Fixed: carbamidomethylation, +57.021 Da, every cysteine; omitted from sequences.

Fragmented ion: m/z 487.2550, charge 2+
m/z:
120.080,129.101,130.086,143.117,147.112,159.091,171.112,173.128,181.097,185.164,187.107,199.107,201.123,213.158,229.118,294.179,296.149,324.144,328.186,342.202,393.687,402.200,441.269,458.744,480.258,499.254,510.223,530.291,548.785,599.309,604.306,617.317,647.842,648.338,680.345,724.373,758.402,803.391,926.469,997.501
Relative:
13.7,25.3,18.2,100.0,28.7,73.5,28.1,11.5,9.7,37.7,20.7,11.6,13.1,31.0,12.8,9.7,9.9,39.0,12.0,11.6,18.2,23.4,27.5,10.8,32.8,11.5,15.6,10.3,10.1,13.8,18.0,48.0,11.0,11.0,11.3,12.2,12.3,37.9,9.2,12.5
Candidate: GLWHWFK
Estimated confidence: 99%
Lower-ranked matches: n/a
Formula: C51H64N12O8
Theoretical neutral mass: 972.4970 Da
Share of listed intensity explained: 62%
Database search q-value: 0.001
Residues the ladder does not order: none
Peak labels: {"120.08": "F immonium", "129.10": "y1-H2O", "130.09": "y1-NH3", "143.12": "a2", "147.11": "y1", "159.09": "W immonium", "171.11": "b2", "294.18": "y2", "296.15": "int. WH-CO", "324.14": "int. WH", "393.69": "y5-NH3^2", "402.20": "y5^2", "458.74": "y6^2", "480.26": "y3", "510.22": "int. WHW", "599.31": "y4-H2O", "617.32": "y4", "803.39": "y5"}

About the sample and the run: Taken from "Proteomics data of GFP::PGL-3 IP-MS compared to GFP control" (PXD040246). Species sampled: Caenorhabditis elegans. The sample: material: embryos; treatment: heat stress (26 °C); extract: GFP-Trap immunoprecipitation. Enzyme: trypsin. Acquired on Orbitrap Exploris 480 with HCD.